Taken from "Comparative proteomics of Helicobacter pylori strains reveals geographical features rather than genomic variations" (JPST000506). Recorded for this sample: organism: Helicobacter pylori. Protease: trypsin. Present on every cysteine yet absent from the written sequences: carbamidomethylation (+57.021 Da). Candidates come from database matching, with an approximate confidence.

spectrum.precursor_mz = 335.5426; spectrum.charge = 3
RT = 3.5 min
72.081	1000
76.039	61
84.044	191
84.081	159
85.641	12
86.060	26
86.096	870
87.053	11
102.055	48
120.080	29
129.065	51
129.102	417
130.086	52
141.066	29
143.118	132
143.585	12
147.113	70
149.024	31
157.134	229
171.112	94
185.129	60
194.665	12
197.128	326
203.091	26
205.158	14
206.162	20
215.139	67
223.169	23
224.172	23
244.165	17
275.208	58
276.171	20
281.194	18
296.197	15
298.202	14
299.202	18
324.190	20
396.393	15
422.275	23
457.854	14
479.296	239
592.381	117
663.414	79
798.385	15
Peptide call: ELVALGFKK
Probability correct: 99%
Mods: none | Precursor mass error: -0.6 ppm | Share of listed intensity explained: 83% | Backbone bonds with an ion: 6 of 8 | Precursor neutral mass: 1003.606 Da | Residues whose order the peaks leave open: E1-V3
Labelled peaks: 72.08 imm. V; 84.04 imm. E-H2O; 84.08 imm. K-NH3; 86.10 imm. L/I; 102.06 a1; 120.08 imm. F; 129.10 y1-H2O; 130.09 y1-NH3; 143.12 int(VA-CO); 147.11 y1; 157.13 int(AL-CO); 171.11 int(VA); 185.13 int(AL); 215.14 a2; 275.21 y2; 276.17 int(FK); 324.19 b3-H2O; 422.28 y3; 479.30 y4; 592.38 y5; 663.41 y6